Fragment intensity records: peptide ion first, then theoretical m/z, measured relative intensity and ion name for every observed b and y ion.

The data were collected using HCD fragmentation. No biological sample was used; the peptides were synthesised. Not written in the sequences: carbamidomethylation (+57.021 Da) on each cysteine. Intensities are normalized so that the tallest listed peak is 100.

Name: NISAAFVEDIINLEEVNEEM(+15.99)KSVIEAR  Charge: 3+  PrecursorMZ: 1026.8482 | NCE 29
228.134 : 100 [b2]
1188.584 : 79 [y20(2+)]
1238.118 : 65 [y21(2+)]
1426.205 : 63 [y25(2+)]
1311.652 : 55 [y22(2+)]
175.119 : 42 [y1]
953.465 : 37 [y16(2+)]
1347.171 : 33 [y23(2+)]
457.241 : 31 [b5]
604.303 : 30 [y10(2+)]
604.309 : 30 [b6]
246.156 : 29 [y2]
1124.062 : 24 [y19(2+)]
1382.689 : 24 [y24(2+)]
1420.710 : 23 [y12]
674.383 : 19 [y6]
315.166 : 17 [b3]
375.199 : 15 [y3]

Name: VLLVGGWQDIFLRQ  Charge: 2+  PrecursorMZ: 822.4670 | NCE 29
1219.622 : 100 [y10]
213.160 : 69 [b2]
326.244 : 60 [b3]
1318.690 : 33 [y11]
1162.600 : 23 [y9]
563.330 : 23 [y4]
919.500 : 20 [y7]
303.178 : 15 [y2]
791.441 : 14 [y6]
1431.774 : 13 [y12]
1105.579 : 12 [y8]
416.262 : 10 [y3]
676.414 : 10 [y5]
716.391 : 9 [y12(2+)]
659.849 : 9 [y11(2+)]
425.312 : 7 [b4]
482.334 : 3 [b5]
147.076 : 2 [y1]
725.434 : 2 [b7]
610.315 : 2 [y10(2+)]
968.520 : 2 [b9]
539.355 : 2 [b6]
772.933 : 2 [y13(2+)]
853.493 : 1 [b8]
553.293 : 1 [y8(2+)]
1081.604 : 1 [b10]
749.432 : 1 [b13(2+)]
460.253 : 1 [y7(2+)]
1228.672 : 1 [b11]
1544.858 : 1 [y13]
1497.858 : 1 [b13]

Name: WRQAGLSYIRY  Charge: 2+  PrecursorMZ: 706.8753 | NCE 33
1070.563 : 100 [y9]
962.484 : 62 [b8]
616.338 : 60 [b10(2+)]
942.504 : 48 [y8]
343.188 : 43 [b2]
871.467 : 37 [y7]
799.421 : 30 [b7]
182.081 : 30 [y1]
1075.568 : 28 [b9]
701.362 : 27 [y5]
712.389 : 19 [b6]
614.330 : 15 [y4]
451.266 : 11 [y3]
613.836 : 10 [y10(2+)]
338.182 : 10 [y2]
814.446 : 10 [y6]
471.246 : 8 [b3]
400.214 : 7 [b7(2+)]
481.746 : 6 [b8(2+)]
599.305 : 5 [b5]

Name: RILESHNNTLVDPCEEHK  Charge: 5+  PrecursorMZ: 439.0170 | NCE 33
400.174 : 100 [y6(2+)]
482.752 : 65 [b8(2+)]
425.730 : 54 [b7(2+)]
799.340 : 42 [y6]
270.192 : 36 [b2]
533.275 : 26 [b9(2+)]
702.288 : 25 [y5]
599.351 : 21 [b5]
383.277 : 21 [b3]
368.709 : 19 [b6(2+)]
457.687 : 19 [y7(2+)]
284.172 : 18 [y2]
512.319 : 15 [b4]
736.410 : 15 [b6]
147.113 : 13 [y1]
542.257 : 11 [y4]
914.367 : 8 [y7]
413.214 : 6 [y3]
351.647 : 3 [y5(2+)]
507.221 : 2 [y8(2+)]
850.453 : 2 [b7]
355.853 : 1 [b9(3+)]

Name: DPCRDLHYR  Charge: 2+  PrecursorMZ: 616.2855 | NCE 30
558.772 : 100 [y8(2+)]
588.325 : 4 [y4]
175.119 : 4 [y1]
529.219 : 2 [b4]
644.246 : 1 [b5]
510.246 : 1 [y7(2+)]
703.352 : 1 [y5]
338.182 : 1 [y2]
1057.452 : 1 [b8]
430.230 : 1 [y6(2+)]
894.389 : 1 [b7]
475.241 : 1 [y3]

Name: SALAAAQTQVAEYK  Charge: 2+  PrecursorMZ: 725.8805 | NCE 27
1037.526 : 100 [y9]
272.160 : 89 [b3]
1108.563 : 87 [y10]
966.489 : 56 [y8]
1179.600 : 53 [y11]
838.430 : 52 [y7]
343.198 : 51 [b4]
414.235 : 39 [b5]
510.256 : 34 [y4]
310.176 : 31 [y2]
159.076 : 22 [b2]
485.272 : 19 [b6]
737.383 : 19 [y6]
609.324 : 17 [y5]
439.219 : 16 [y3]
646.846 : 13 [y12(2+)]
147.113 : 10 [y1]
590.304 : 8 [y11(2+)]
714.378 : 6 [b8]
941.505 : 6 [b10]
613.330 : 5 [b7]
1292.684 : 4 [y12]
554.785 : 4 [y10(2+)]
519.267 : 3 [y9(2+)]
842.437 : 3 [b9]
483.748 : 3 [y8(2+)]
1141.585 : 3 [b12]
1012.542 : 2 [b11]
1304.648 : 1 [b13]
682.364 : 1 [y13(2+)]

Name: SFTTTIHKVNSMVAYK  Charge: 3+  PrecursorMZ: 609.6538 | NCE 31
796.927 : 100 [y14(2+)]
235.108 : 37 [b2]
746.403 : 34 [y13(2+)]
588.813 : 26 [y10(2+)]
695.879 : 21 [y12(2+)]
310.176 : 20 [y2]
147.113 : 20 [y1]
911.466 : 15 [y8]
812.397 : 12 [y7]
381.213 : 12 [y3]
645.355 : 12 [y11(2+)]
1039.560 : 12 [y9]
1176.619 : 9 [y10]
870.461 : 6 [y15(2+)]
336.155 : 6 [b3]
480.282 : 6 [y4]
698.354 : 3 [y6]
723.874 : 2 [b13(2+)]
611.322 : 2 [y5]

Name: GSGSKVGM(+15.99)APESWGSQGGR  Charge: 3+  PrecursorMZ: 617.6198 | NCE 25
561.274 : 100 [y6]
530.744 : 56 [y10(2+)]
791.372 : 53 [b9]
834.385 : 39 [y8]
747.353 : 36 [y7]
504.252 : 20 [y5]
1060.481 : 17 [y10]
720.334 : 14 [b8]
853.899 : 13 [y17(2+)]
1017.467 : 12 [b11]
1104.499 : 12 [b12]
963.428 : 11 [y9]
374.180 : 10 [y7(2+)]
289.162 : 9 [y3]
552.753 : 9 [b12(2+)]
566.263 : 9 [y11(2+)]
396.189 : 8 [b9(2+)]
509.237 : 8 [b11(2+)]
417.220 : 8 [y4]
516.278 : 7 [b6]
417.696 : 6 [y8(2+)]
360.671 : 6 [b8(2+)]
444.716 : 6 [b10(2+)]
645.793 : 6 [b13(2+)]
145.061 : 5 [b2]
717.820 : 3 [b15(2+)]
717.825 : 3 [y14(2+)]
781.873 : 3 [y15(2+)]
573.299 : 3 [b7]
674.304 : 3 [b14(2+)]
825.389 : 2 [y16(2+)]
289.114 : 2 [b4]
668.291 : 2 [y13(2+)]
232.140 : 2 [y2]
1131.518 : 2 [y11]
175.119 : 1 [y1]
1290.578 : 1 [b13]
810.360 : 1 [b17(2+)]
281.141 : 1 [y6(2+)]
209.114 : 1 [y4(2+)]
252.630 : 1 [y5(2+)]
639.780 : 1 [y12(2+)]
1347.600 : 1 [b14]
1434.632 : 1 [b15]
1434.643 : 1 [y14]
888.424 : 1 [b10]

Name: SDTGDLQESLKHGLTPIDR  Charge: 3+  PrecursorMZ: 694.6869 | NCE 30
889.973 : 100 [y16(2+)]
803.949 : 66 [y14(2+)]
771.436 : 63 [y7]
175.119 : 63 [y1]
203.066 : 63 [b2]
683.378 : 59 [y12(2+)]
747.407 : 57 [y13(2+)]
940.497 : 56 [y17(2+)]
861.463 : 46 [y15(2+)]
500.283 : 41 [y4]
908.495 : 40 [y8]
454.751 : 37 [y8(2+)]
601.330 : 31 [y5]
618.857 : 25 [y11(2+)]
304.114 : 19 [b3]
476.162 : 16 [b5]
714.414 : 12 [y6]
589.246 : 9 [b6]
518.799 : 9 [y9(2+)]
290.146 : 6 [y2]

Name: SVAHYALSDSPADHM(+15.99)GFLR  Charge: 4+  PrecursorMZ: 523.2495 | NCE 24
530.256 : 100 [y9(2+)]
674.801 : 74 [y12(2+)]
629.304 : 62 [b6]
573.772 : 60 [y10(2+)]
635.297 : 59 [y17(3+)]
631.285 : 45 [y11(2+)]
742.388 : 25 [b7]
353.840 : 25 [y9(3+)]
187.108 : 13 [b2]
731.343 : 11 [y13(2+)]
481.729 : 11 [y8(2+)]
382.850 : 10 [y10(3+)]
472.727 : 9 [b9(2+)]
944.447 : 8 [b9]
516.243 : 8 [b10(2+)]
848.393 : 8 [y15(2+)]
315.156 : 8 [b6(2+)]
371.698 : 7 [b7(2+)]
415.214 : 6 [b8(2+)]
558.267 : 5 [b5]
564.770 : 4 [b11(2+)]
766.862 : 4 [y14(2+)]
1031.479 : 4 [b10]
668.320 : 4 [y18(3+)]
492.293 : 4 [y4]
446.211 : 4 [y7(2+)]
829.420 : 3 [b8]
395.204 : 3 [b4]
639.328 : 3 [y5]
388.697 : 3 [y6(2+)]
450.203 : 3 [y12(3+)]
611.618 : 3 [y16(3+)]
776.387 : 3 [y6]
175.119 : 3 [y1]
487.898 : 2 [y13(3+)]
891.414 : 2 [y7]
1059.504 : 1 [y9]
320.168 : 1 [y5(2+)]
962.451 : 1 [y8]
279.637 : 1 [b5(2+)]
288.203 : 1 [y2]
600.288 : 1 [b12(2+)]
421.193 : 1 [y11(3+)]
435.271 : 1 [y3]
258.145 : 1 [b3]
657.802 : 1 [b13(2+)]